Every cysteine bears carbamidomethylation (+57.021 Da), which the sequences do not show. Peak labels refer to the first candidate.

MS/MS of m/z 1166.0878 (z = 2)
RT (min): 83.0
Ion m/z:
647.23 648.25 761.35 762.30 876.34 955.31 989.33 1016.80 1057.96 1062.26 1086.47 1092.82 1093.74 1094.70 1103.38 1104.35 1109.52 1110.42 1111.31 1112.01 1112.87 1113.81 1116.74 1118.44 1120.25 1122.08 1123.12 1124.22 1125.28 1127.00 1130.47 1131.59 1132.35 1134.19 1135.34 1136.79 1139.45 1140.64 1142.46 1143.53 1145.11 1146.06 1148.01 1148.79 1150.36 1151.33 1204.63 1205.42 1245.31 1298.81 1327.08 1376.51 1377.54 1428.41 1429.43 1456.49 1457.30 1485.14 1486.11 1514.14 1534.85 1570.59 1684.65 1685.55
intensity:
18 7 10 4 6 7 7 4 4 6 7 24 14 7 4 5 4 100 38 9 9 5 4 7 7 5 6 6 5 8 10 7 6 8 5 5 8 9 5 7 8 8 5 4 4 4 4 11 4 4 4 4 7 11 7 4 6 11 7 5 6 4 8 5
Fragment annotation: {"y5": 647.23, "y5 isotope": 648.25, "y6": 761.35, "y6 isotope": 762.30, "y7": 876.34, "b9": 955.31, "y8": 989.33, "b10": 1086.47, "y11": 1376.51, "b14": 1570.59, "b15": 1684.65, "b15 isotope": 1685.55}
Suggested sequence: DELLAEANVMQQLDNPYIVR [90%]
Monoisotopic mass: 2330.1576 Da
Matched intensity: 15%
Bonds covered: 6 of 19
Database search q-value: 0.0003
Precursor neutral mass: 2330.161 Da
Stretches of unproven order: D1-V9, P16-R20

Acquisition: Proteolysis: trypsin. Fragmentation: CID. Expect fragment mass errors of up to 0.5 m/z.